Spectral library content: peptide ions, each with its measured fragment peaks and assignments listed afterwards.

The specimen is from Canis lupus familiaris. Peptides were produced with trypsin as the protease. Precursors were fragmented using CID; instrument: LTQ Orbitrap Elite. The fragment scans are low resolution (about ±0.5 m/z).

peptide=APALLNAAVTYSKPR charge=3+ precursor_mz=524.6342
171.12 : 3,
212.15 : 2,
249.20 : 2,
253.21 : 3,
282.24 : 2,
286.14 : 2,
323.31 : 2,
325.32 : 9 = a4,
328.49 : 2,
331.53 : 2,
335.43 : 3,
340.32 : 2,
349.17 : 2,
351.24 : 3,
353.27 : 4 = b4,
354.24 : 5,
361.55 : 5,
367.26 : 3,
374.17 : 2,
376.25 : 3,
381.21 : 2,
390.14 : 3,
396.38 : 2,
402.38 : 3,
415.31 : 3,
424.55 : 3,
425.77 : 4,
426.91 : 2,
428.45 : 4,
430.69 : 2,
431.31 : 3,
433.51 : 2,
434.33 : 2,
435.07 : 5,
446.28 : 3,
450.44 : 2,
455.22 : 2,
460.43 : 3,
463.20 : 2,
466.26 : 4,
468.45 : 4,
476.18 : 4,
479.96 : 3,
486.25 : 4,
487.38 : 5 = y4,
488.44 : 2 = y4 iso1,
489.22 : 2,
492.35 : 2,
494.20 : 2,
495.11 : 4,
496.17 : 4,
497.09 : 2,
501.22 : 92 = y14³⁺,
502.19 : 4,
503.07 : 7,
504.56 : 7,
506.17 : 20,
507.31 : 30,
508.24 : 4,
509.67 : 7,
515.44 : 23,
516.28 : 11,
518.06 : 3,
546.24 : 2,
554.09 : 13 = y10²⁺,
559.40 : 2,
579.98 : 2,
589.02 : 3,
595.42 : 2,
601.76 : 2,
610.57 : 65 = y11²⁺,
611.29 : 3,
612.15 : 2,
615.91 : 2,
623.27 : 2,
629.34 : 3,
635.32 : 2,
643.28 : 2,
649.50 : 6,
650.47 : 5,
661.50 : 3,
663.52 : 4,
667.12 : 32 = y12²⁺,
687.17 : 2,
690.66 : 2,
702.63 : 100 = y13²⁺,
703.54 : 17,
721.34 : 2,
730.51 : 4,
735.48 : 2,
750.95 : 8,
751.92 : 6,
770.87 : 2,
821.53 : 3 = b9,
834.36 : 2,
836.65 : 2,
845.52 : 2,
872.18 : 2,
875.43 : 2,
924.50 : 2
Match confidence: 0.99

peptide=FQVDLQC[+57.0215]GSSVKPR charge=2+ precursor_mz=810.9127
242.08 : 8,
272.13 : 13 = y2,
276.14 : 19 = b2,
313.13 : 9,
375.19 : 14 = b3,
395.00 : 9,
400.20 : 24 = y3,
462.38 : 12,
476.94 : 9,
499.34 : 14 = y4,
538.70 : 10,
566.33 : 15 = y10²⁺,
586.28 : 39 = b5-NH3 or y5,
587.36 : 8,
594.12 : 19,
603.12 : 20,
619.24 : 18,
620.66 : 13,
623.92 : 18 = y11²⁺,
633.38 : 10,
644.33 : 18,
649.37 : 10,
665.31 : 9,
673.58 : 98 = y6 or y12²⁺,
680.58 : 12,
687.63 : 12,
693.39 : 18,
702.11 : 9,
705.83 : 10,
714.53 : 16,
715.45 : 11,
726.98 : 21,
728.45 : 10,
730.48 : 37 = y7,
731.44 : 29 = b6,
732.37 : 9 = b6 iso1,
734.93 : 9,
739.30 : 9,
740.38 : 10,
751.31 : 20,
752.28 : 19,
754.14 : 19,
757.40 : 23,
760.60 : 10,
762.26 : 18,
765.28 : 17,
767.77 : 10,
769.12 : 16,
772.80 : 10,
775.37 : 26,
776.62 : 24,
778.56 : 10,
779.48 : 23,
781.65 : 24,
783.99 : 29,
786.17 : 20,
787.54 : 17,
788.43 : 22,
789.22 : 16,
792.17 : 21,
793.23 : 100,
794.06 : 23,
794.90 : 23,
795.90 : 18,
797.45 : 19,
799.36 : 33,
802.09 : 55 = prec-H2O²⁺,
820.64 : 10,
826.92 : 13,
828.45 : 12,
848.36 : 9,
872.53 : 13 = y8-H2O,
873.70 : 12,
884.08 : 14,
890.46 : 97 = y8,
891.62 : 20 = y8 iso1,
892.44 : 15,
900.43 : 8,
940.72 : 9,
947.34 : 10,
978.55 : 17,
985.87 : 9,
1000.24 : 15,
1001.54 : 21 = y9-NH3,
1007.64 : 10,
1018.54 : 53 = y9,
1019.64 : 22 = y9 iso1,
1086.44 : 13,
1091.32 : 10,
1124.69 : 10,
1131.62 : 78 = y10,
1132.66 : 14 = y10 iso1,
1160.33 : 11,
1186.51 : 14,
1203.60 : 20 = b11-H2O,
1222.48 : 9,
1246.68 : 63 = y11,
1247.64 : 17 = y11 iso1,
1345.78 : 39 = y12,
1346.69 : 16 = y12 iso1
Match confidence: 0.99

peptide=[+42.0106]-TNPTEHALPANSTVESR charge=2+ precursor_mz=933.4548
372.24 : 3,
391.29 : 3 = y3,
420.18 : 4,
465.07 : 7,
538.32 : 3,
567.46 : 11 = b5-H2O,
590.58 : 3,
641.50 : 7 = y12²⁺,
669.85 : 4,
672.47 : 4,
678.40 : 7 = y6,
704.43 : 5 = b6-H2O,
717.40 : 4,
718.66 : 5,
722.45 : 14 = b6,
723.37 : 8 = b6 iso1,
749.43 : 3,
775.51 : 5,
776.19 : 3,
777.38 : 3,
783.91 : 4,
785.58 : 3,
793.44 : 41 = b7,
794.48 : 7 = b7 iso1,
795.21 : 5,
795.94 : 10,
805.27 : 17 = y15²⁺,
813.59 : 7,
818.62 : 3,
820.15 : 4,
826.72 : 6,
829.87 : 4,
832.41 : 3,
839.54 : 5,
847.58 : 5,
848.65 : 8,
853.81 : 8,
855.91 : 12,
857.96 : 4,
860.57 : 5,
866.65 : 9,
871.26 : 12,
872.93 : 4,
878.57 : 4 = a8,
880.18 : 13,
885.59 : 7,
887.91 : 8,
888.60 : 12 = b8-H2O,
889.68 : 9 = b8-H2O iso1,
891.04 : 4,
893.44 : 43,
894.40 : 8,
897.66 : 12,
900.41 : 3,
901.97 : 9,
903.81 : 7,
906.51 : 61 = b8,
907.51 : 18 = b8 iso1,
910.80 : 11,
911.68 : 17,
915.22 : 18,
916.03 : 18,
918.61 : 7,
919.51 : 16,
924.38 : 6,
925.03 : 3,
958.68 : 5,
960.56 : 100 = y9,
961.63 : 25 = y9 iso1,
1002.37 : 6,
1013.58 : 5,
1025.75 : 4,
1058.77 : 4,
1070.67 : 6,
1073.73 : 17 = y10,
1074.65 : 12 = b10,
1084.70 : 3,
1098.70 : 3,
1116.77 : 3,
1137.02 : 5,
1144.67 : 39 = y11,
1145.85 : 16 = y11 iso1,
1147.27 : 3,
1173.23 : 5,
1186.80 : 7,
1190.40 : 3,
1196.09 : 4,
1213.79 : 6,
1218.78 : 6,
1238.77 : 3,
1248.68 : 6,
1255.59 : 5,
1281.84 : 18 = y12,
1282.77 : 7 = y12 iso1,
1411.09 : 8,
1476.08 : 4,
1513.79 : 3,
1528.74 : 4,
1605.15 : 4,
1843.79 : 4
Match confidence: 0.99

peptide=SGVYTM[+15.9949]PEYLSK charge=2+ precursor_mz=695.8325
244.13 : 6,
249.17 : 4,
347.26 : 8 = y3,
379.25 : 6 = a4,
383.31 : 4,
389.61 : 5,
391.22 : 6,
407.22 : 5 = b4,
411.15 : 7,
412.26 : 8,
442.37 : 5 = y7²⁺,
472.16 : 4,
482.25 : 15,
485.41 : 4,
490.23 : 4,
494.22 : 8,
508.31 : 6 = b5,
510.39 : 8 = y4,
563.86 : 5,
565.56 : 19 = y9-H2O²⁺,
567.36 : 4,
573.48 : 12,
574.42 : 81 = y9²⁺,
575.36 : 4,
578.41 : 6,
580.49 : 4,
583.15 : 5,
591.40 : 4,
592.42 : 10,
596.13 : 4,
602.42 : 6,
606.37 : 6,
607.31 : 5,
614.33 : 8,
615.24 : 20,
618.40 : 5,
619.27 : 5,
620.61 : 4,
624.01 : 36 = y10²⁺,
627.39 : 13 = a6,
629.41 : 6,
634.67 : 7,
635.87 : 7,
637.33 : 24 = b6-H2O,
639.36 : 5 = y5,
642.78 : 5,
644.83 : 4,
650.48 : 11,
651.47 : 9,
652.08 : 5,
653.14 : 5,
654.80 : 10,
655.46 : 28 = b6,
656.31 : 8 = b6 iso1,
657.56 : 8,
659.41 : 14,
660.34 : 6,
662.62 : 14,
663.79 : 16,
664.41 : 8,
666.46 : 5,
667.44 : 9,
668.40 : 4,
669.41 : 5,
671.66 : 8,
674.07 : 16,
674.97 : 6,
677.52 : 40,
678.45 : 66,
679.56 : 12,
683.80 : 11,
684.96 : 8,
686.65 : 100 = prec-H2O²⁺,
687.36 : 40,
713.71 : 4,
735.10 : 5,
736.43 : 85 = y6,
737.43 : 23 = y6 iso1,
743.56 : 6,
749.58 : 4,
762.64 : 5,
809.67 : 6,
842.44 : 4,
862.52 : 6,
881.66 : 6,
882.51 : 5,
883.50 : 29 = y7,
884.53 : 9 = y7 iso1,
919.14 : 4,
935.82 : 5,
984.61 : 46 = y8,
985.54 : 12 = y8 iso1,
992.75 : 7,
1001.64 : 5,
1044.60 : 18 = b9,
1147.68 : 34 = y9,
1148.68 : 13 = y9 iso1,
1157.64 : 7 = b10,
1158.68 : 7,
1226.56 : 6 = b11-H2O
Match confidence: 0.99

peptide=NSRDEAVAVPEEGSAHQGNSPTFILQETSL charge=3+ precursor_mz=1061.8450
375.18 : 3,
489.30 : 2,
559.39 : 4 = y5-H2O,
577.36 : 7 = y5,
622.34 : 3,
672.61 : 4,
673.37 : 6,
768.98 : 3,
772.42 : 3 = b7,
787.51 : 4,
802.50 : 3,
811.43 : 3,
832.06 : 5,
843.55 : 11 = b8,
890.34 : 4,
896.78 : 4,
899.69 : 12,
915.44 : 3 = y17²⁺,
925.52 : 5,
926.94 : 4,
942.50 : 57 = b9,
943.58 : 17 = b9 iso1,
950.29 : 12,
951.83 : 5,
955.92 : 20 = b27³⁺,
956.62 : 3,
957.97 : 4,
960.83 : 3,
962.68 : 7,
963.67 : 5,
966.53 : 6,
975.59 : 8,
977.64 : 4,
979.87 : 3,
982.69 : 5,
989.47 : 15 = b28³⁺ or y28-NH3³⁺,
997.55 : 4,
1000.68 : 4,
1004.10 : 15,
1006.65 : 10,
1008.48 : 6 = y19²⁺,
1009.20 : 3,
1010.39 : 6,
1012.36 : 24 = b29-H2O³⁺,
1013.52 : 5,
1018.91 : 24 = b20²⁺,
1022.34 : 7,
1023.19 : 4,
1030.27 : 4,
1032.92 : 4,
1034.10 : 4,
1035.07 : 3,
1038.58 : 6,
1039.98 : 4,
1041.27 : 5,
1044.38 : 9,
1047.52 : 3,
1050.88 : 5,
1070.12 : 6,
1079.18 : 3,
1079.94 : 3,
1088.66 : 3,
1097.59 : 7,
1109.38 : 4,
1112.75 : 6,
1117.65 : 5 = b22²⁺,
1121.91 : 100 = y21²⁺,
1122.82 : 15,
1130.88 : 3,
1148.65 : 5 = y10,
1168.72 : 4 = b11,
1171.04 : 3,
1171.69 : 3,
1182.66 : 4,
1191.42 : 14 = b23²⁺,
1192.31 : 7,
1206.94 : 6,
1239.49 : 7,
1247.79 : 37 = b24²⁺,
1248.65 : 12,
1296.52 : 7,
1304.57 : 21 = b25²⁺,
1305.47 : 4,
1307.26 : 5,
1351.01 : 5,
1359.85 : 5,
1368.61 : 13 = b26²⁺,
1424.12 : 4,
1425.02 : 6,
1433.03 : 12 = b27²⁺,
1433.70 : 3,
1443.15 : 4,
1457.77 : 3,
1466.29 : 3,
1484.43 : 5,
1499.87 : 3,
1512.78 : 5 = b15,
1554.84 : 6,
1665.88 : 5,
1777.99 : 3 = b17
Match confidence: 0.99